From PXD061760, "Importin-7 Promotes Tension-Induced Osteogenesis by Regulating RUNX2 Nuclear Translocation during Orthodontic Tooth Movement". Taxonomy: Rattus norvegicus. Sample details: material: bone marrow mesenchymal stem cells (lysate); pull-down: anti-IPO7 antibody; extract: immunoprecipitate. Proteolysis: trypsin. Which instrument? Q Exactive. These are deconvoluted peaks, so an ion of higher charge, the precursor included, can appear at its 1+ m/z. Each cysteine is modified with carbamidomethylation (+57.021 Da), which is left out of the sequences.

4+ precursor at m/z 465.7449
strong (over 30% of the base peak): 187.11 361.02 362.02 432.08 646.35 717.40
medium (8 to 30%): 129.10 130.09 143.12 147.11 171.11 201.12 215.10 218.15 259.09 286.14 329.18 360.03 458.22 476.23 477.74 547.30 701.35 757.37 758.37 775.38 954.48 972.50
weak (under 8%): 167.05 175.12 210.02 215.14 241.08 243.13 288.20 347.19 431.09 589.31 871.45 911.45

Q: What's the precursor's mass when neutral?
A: 1858.950 Da, calculated as (m/z − 1.00728) × 4.

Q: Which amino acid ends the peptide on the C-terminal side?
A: Lysine, symbol K.

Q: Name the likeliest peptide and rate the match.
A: KKVDDDLGTIEGLEEAK
Conf.: 0.99

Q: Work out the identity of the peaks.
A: 129.10 = b2++ | 130.09 = y1-NH3 | 147.11 = y1 | 201.12 = y2-NH3 | 218.15 = y2 | 286.14 = internal DLG | 329.18 = y3-H2O | 347.19 = y3 | 458.22 = y4-H2O | 476.23 = y4 | 477.74 = b9-H2O++ | 589.31 = y5 | 646.35 = y6 | 701.35 = b6 | 757.37 = y7-H2O | 775.38 = y7 | 871.45 = b8 | 954.48 = b9-H2O | 972.50 = b9

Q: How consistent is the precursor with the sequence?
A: m/z calculated: 465.7454. Resulting error: -1.0 ppm.

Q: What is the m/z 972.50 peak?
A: The signal at m/z 972.50 corresponds to b9, namely the first 9 residues (KKVDDDLGT), charge 1+.

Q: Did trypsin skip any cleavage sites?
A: 2: after K1 and K2.

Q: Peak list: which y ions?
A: y1, y2, y3, y4, y5, y6 and y7.